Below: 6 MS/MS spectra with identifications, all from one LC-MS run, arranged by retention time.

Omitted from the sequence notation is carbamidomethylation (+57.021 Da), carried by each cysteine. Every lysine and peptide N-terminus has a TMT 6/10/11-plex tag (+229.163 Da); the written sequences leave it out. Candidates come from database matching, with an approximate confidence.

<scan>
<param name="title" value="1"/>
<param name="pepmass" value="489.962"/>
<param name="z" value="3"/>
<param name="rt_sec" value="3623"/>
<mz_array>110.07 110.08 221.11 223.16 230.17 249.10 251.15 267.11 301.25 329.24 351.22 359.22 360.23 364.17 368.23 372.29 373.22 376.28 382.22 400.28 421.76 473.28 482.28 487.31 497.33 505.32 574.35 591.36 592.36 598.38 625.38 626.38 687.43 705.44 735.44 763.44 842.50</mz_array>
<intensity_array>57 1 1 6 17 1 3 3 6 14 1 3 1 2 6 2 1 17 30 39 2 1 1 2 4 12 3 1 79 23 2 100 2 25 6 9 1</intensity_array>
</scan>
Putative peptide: VAPEHISEK
Chance of being right: 0.99
Alternative assignments: none in contention
Peak annotations: 376.28 y1 +K, 505.32 y2 +E, 592.36 y3 +S, 705.44 y4 +I, 842.50 y5 +H, 421.76 y5^2, 329.24 b1 +V, 400.28 b2 +A, 497.33 b3 +P, 626.38 b4 +E, 763.44 b5 +H, 382.22 b5^2, 482.28 b7^2 +IS, 487.31 y2-18, 574.35 y3-18, 687.43 y4-18, 373.22 b5-18^2, 473.28 b7-18^2, 301.25 a1, 372.29 a2, 598.38 a4, 735.44 a5, 223.16 internal HI-28, 249.10 internal EH-18, 251.15 internal HI, 267.11 internal EH, 364.17 internal PEH, 110.07 imm(H), 230.17 whole tag

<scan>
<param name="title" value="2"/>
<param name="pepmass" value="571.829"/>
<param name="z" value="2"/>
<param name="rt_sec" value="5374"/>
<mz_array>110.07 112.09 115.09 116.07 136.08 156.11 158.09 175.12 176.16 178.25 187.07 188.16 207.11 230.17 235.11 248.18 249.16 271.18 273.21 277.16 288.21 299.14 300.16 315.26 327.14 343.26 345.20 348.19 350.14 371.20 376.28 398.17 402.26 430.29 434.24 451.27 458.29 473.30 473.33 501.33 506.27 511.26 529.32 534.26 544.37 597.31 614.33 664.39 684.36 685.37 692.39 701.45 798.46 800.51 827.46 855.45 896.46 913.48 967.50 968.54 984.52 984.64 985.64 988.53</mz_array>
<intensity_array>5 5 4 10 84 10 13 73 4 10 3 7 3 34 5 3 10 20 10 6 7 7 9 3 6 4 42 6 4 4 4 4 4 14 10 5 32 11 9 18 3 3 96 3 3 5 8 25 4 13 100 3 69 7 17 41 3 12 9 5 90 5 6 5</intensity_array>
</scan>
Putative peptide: DLAYYLR
Chance of being right: 0.99
Alternative assignments: none in contention
Peak annotations: 175.12 y1 +R, 288.21 y2 +L, 451.27 y3 +Y, 614.33 y4 +Y, 685.37 y5 +A, 798.46 y6 +L, 345.20 b1 +D, 458.29 b2 +L, 529.32 b3 +A, 692.39 b4 +Y, 855.45 b5 +Y, 968.54 b6 +L, 158.09 y1-17, 271.18 y2-17, 434.24 y3-17, 597.31 y4-17, 430.29 a2, 501.33 a3, 664.39 a4, 827.46 a5, 207.11 internal AY-28, 235.11 internal AY, 249.16 internal YL-28, 277.16 internal YL, 299.14 internal YY-28, 327.14 internal YY, 348.19 internal LAY, 398.17 internal AYY, 511.26 internal LAYY, 112.09 imm(R-17), 136.08 imm(Y), 230.17 whole tag

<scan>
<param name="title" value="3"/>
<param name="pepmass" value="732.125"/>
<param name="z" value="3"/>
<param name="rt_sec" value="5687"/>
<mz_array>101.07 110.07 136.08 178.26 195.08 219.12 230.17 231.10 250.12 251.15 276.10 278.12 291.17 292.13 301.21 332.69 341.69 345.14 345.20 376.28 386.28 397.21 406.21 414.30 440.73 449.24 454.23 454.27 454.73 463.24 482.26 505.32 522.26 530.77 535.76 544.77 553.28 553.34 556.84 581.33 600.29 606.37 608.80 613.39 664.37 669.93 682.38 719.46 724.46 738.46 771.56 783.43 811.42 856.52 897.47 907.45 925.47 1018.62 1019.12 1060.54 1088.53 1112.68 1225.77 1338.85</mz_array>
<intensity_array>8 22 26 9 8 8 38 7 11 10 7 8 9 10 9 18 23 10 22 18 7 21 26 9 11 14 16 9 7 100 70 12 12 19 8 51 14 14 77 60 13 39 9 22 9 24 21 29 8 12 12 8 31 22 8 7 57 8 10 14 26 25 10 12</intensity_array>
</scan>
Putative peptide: AIKPEDILHLTEK
Chance of being right: 0.99
Alternative assignments: none in contention
Peak annotations: 376.28 y1 +K, 505.32 y2 +E, 606.37 y3 +T, 719.46 y4 +L, 856.52 y5 +H, 301.21 b1 +A, 414.30 b2 +I, 771.56 b3 +K, 386.28 b3^2, 1112.68 b6 +PED, 556.84 b6^2, 1225.77 b7 +I, 613.39 b7^2, 1338.85 b8 +L, 669.93 b8^2, 738.46 b9^2 +H, 110.07 imm(H), 230.17 whole tag

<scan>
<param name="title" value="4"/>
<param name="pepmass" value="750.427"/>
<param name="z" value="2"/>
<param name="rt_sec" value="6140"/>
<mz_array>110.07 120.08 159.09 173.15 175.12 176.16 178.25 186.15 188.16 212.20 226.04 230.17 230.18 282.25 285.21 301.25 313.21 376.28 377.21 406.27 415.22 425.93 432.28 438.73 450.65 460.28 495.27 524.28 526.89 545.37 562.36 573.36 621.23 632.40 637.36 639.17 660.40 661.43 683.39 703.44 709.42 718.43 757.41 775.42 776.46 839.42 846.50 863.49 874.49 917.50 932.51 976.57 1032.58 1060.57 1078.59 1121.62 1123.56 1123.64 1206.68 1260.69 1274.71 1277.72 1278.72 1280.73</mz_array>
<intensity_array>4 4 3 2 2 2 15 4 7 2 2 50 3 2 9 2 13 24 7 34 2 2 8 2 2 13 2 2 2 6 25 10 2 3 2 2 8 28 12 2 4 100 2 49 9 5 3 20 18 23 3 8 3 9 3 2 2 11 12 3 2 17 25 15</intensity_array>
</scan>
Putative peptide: M(ox)FLSDVWK
Chance of being right: 0.99
Alternative assignments: none in contention
Peak annotations: 376.28 y1 +K, 562.36 y2 +W, 661.43 y3 +V, 776.46 y4 +D, 863.49 y5 +S, 976.57 y6 +L, 1123.64 y7 +F, 377.21 b1 +M(ox), 524.28 b2 +F, 637.36 b3 +L, 839.42 b5 +SD, 460.28 b2-64, 573.36 b3-64, 660.40 b4-64, 775.42 b5-64, 874.49 b6-64, 1060.57 b7-64, 718.43 prec-64^2, 415.22 internal LSDV, 120.08 imm(F), 159.09 imm(W), 230.17 whole tag

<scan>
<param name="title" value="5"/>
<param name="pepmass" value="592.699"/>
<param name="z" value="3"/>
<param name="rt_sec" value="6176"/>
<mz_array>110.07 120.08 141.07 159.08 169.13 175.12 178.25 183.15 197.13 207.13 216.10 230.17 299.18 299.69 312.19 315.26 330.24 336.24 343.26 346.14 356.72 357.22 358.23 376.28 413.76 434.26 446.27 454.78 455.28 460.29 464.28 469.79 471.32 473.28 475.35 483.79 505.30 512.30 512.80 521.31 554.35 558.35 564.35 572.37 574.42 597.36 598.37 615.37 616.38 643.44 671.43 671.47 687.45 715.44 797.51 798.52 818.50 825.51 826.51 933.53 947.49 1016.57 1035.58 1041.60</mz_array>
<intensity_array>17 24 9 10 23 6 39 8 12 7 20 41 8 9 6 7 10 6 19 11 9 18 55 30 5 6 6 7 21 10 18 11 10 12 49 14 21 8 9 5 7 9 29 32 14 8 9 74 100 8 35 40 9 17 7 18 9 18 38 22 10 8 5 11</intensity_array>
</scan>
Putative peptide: IQTVFDTAPVVK
Chance of being right: 0.99
Alternative assignments: none in contention
Peak annotations: 376.28 y1 +K, 475.35 y2 +V, 574.42 y3 +V, 671.47 y4 +P, 336.24 y4^2, 343.26 b1 +I, 471.32 b2 +Q, 572.37 b3 +T, 671.43 b4 +V, 818.50 b5 +F, 933.53 b6 +D, 554.35 b3-18, 1016.57 b7-18, 315.26 a1, 643.44 a4, 120.08 imm(F), 230.17 whole tag

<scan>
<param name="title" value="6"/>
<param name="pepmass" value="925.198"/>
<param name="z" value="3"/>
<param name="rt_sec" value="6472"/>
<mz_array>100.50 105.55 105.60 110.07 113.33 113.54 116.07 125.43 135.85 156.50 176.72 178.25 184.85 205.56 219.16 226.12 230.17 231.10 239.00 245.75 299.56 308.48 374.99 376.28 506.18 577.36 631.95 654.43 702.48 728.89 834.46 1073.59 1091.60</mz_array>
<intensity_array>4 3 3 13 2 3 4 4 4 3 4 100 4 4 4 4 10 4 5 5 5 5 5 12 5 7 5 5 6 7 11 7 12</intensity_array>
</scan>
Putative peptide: SLFEQLGSVHELNTSTVNVLK
Chance of being right: 0.90
Alternative assignments: none in contention
Peak annotations: 376.28 y1 +K, 702.48 y4 +NVL, 577.36 b3 +SLF, 834.46 b5 +EQ, 1091.60 b8 +LGS, 728.89 b11^2 +VHE, 1073.59 b8-18, 110.07 imm(H), 230.17 whole tag

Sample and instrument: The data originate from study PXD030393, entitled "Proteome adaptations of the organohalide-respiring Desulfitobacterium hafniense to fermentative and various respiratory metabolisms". Derived from Desulfitobacterium hafniense DCB-2. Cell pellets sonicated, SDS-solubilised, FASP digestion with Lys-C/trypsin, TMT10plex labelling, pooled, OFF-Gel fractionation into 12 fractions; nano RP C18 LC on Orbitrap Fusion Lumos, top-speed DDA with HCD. Conditions of this sample: strain: DCB-2; material: cells; extract: OFF-Gel peptide fraction; fraction: 05. The peptides result from digestion with trypsin. Data were collected with HCD fragmentation on Orbitrap Fusion Lumos.